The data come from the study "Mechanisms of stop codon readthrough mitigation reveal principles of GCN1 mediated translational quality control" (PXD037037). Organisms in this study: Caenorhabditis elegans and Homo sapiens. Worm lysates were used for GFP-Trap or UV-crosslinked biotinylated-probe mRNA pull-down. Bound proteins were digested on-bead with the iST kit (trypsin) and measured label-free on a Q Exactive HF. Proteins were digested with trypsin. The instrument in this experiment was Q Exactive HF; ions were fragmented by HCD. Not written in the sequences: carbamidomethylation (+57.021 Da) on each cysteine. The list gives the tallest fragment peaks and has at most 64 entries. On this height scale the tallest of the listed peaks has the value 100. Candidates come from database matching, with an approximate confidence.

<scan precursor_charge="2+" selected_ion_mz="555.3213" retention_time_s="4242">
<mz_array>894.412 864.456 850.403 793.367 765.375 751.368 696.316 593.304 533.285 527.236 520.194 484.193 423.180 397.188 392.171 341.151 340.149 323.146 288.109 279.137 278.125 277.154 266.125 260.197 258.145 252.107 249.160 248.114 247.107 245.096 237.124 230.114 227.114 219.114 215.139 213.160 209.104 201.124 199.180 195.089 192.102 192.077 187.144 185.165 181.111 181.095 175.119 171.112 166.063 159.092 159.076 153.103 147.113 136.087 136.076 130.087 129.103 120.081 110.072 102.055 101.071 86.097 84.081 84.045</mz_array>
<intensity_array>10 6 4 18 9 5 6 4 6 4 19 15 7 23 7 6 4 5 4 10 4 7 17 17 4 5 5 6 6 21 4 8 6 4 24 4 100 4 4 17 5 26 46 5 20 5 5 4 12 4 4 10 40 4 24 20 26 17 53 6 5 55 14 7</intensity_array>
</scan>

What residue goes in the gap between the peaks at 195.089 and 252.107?
Here the gap is 57.018, a match for glycine (G) with its residue mass of 57.021.

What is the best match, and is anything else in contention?
HGGELVASVLK, 99%

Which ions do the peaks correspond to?
84.045,imm(E-H2O)
84.081,imm(K-NH3)
86.097,imm(L/I)
102.055,imm(E)
110.072,imm(H)
129.103,y1-H2O
130.087,y1-NH3
147.113,y1
195.089,b2
252.107,b3
258.145,internal-VAS
260.197,y2
593.304,b6
751.368,b8

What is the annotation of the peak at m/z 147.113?
At m/z 147.113: y1, corresponding to the last residue (K), charge 1+.